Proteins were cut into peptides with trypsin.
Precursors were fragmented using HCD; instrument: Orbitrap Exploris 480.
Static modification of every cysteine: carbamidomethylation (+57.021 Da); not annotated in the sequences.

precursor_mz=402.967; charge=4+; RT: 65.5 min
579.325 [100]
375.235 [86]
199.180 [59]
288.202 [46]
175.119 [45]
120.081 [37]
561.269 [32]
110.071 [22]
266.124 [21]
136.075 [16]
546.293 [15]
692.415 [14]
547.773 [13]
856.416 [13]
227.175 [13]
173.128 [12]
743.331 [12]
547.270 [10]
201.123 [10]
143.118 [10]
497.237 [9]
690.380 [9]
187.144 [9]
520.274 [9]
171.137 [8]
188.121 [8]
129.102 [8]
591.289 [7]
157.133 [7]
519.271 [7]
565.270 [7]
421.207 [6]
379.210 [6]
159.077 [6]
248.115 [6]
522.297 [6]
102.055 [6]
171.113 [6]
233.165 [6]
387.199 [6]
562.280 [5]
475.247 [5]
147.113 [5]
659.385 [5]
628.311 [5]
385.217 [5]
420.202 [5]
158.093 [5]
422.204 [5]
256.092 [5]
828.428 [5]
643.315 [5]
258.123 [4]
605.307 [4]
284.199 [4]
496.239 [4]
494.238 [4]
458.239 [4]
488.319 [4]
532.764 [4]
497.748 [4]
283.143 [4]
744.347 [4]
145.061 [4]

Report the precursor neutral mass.
Subtract 1.00728 from the m/z and multiply the result by 4: 1607.839 Da.

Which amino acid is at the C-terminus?
Arginine, symbol R.

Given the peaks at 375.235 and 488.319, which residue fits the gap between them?
They sit 113.084 apart, and that matches leucine or isoleucine (L/I) (residue mass 113.084).

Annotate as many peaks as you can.
175.119: y1 +R, 288.202: y2 +L, 375.235: y3 +S, 188.121: y3 2+, 488.319: y4 +L, 266.124: b3 +GAH, 379.210: b4 +L, 494.238: b5 +D, 565.270: b6 +A, 283.143: b6 2+, 475.247: b9 2+ +IRD, 532.764: b10 2+ +N(+0.98), 561.269: b11 2+ +G, 158.093: y1-NH3, 248.115: b3-H2O, 547.270: b6-H2O, 385.217: int(IRD), 110.071: imm H

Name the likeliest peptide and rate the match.
GAHLDAIRDN(+0.98)GLSLR
Assignment confidence: good, 90%
Lower-ranked matches: none

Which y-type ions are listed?
y1, y2, y3 and y4.

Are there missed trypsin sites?
Yes; the enzyme missed 1, after R8.

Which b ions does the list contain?
b3, b4, b5, b6, b9, b10 and b11.

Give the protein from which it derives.
2-dehydropantoate 2-reductase (RL1813, Q1MIA2, Rhizobium johnstonii), residues 38 to 52 (shared; other genes: 12).